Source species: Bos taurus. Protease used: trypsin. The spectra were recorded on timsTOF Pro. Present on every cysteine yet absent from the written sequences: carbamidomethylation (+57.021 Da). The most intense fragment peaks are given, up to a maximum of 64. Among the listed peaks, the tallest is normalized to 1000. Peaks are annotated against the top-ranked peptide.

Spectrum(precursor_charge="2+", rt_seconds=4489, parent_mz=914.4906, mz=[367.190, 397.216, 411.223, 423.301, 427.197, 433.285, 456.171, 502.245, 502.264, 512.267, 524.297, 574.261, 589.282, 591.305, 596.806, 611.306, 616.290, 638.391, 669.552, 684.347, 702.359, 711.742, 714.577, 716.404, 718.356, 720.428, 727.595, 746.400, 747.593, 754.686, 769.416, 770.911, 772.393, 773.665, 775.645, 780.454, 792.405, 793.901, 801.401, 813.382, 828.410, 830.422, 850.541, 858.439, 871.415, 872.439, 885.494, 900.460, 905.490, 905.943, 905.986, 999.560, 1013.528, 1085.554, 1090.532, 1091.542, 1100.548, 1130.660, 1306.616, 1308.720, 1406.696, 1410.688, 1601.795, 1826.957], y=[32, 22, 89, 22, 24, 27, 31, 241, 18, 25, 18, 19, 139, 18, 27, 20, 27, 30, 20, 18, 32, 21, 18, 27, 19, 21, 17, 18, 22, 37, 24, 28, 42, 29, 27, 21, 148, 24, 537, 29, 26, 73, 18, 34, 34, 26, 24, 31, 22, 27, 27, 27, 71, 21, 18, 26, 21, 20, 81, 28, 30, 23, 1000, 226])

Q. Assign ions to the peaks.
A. 502.245 y4, 589.282 y5 +S, 702.359 y6 +L, 830.422 y7 +Q, 1090.532 y9 +M[Oxidation]L, 1306.616 y11 +DT, 1601.795 y14 +PVV, 801.401 y14(2+), 423.301 b4, 684.347 y6-H2O, 813.382 y7-NH3, 792.405 y14-H2O(2+), 720.428 b7-H2O, 1308.720 b12-H2O, 905.490 precursor-H2O(2+), 905.986 precursor-NH3(2+), 411.223 int PVVD, 502.264 int M[Oxidation]LQL, 512.267 int PVVDT

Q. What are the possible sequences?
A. LLPVVDTM[Oxidation]LQLSPEEK (0.99)

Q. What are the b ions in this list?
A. b4.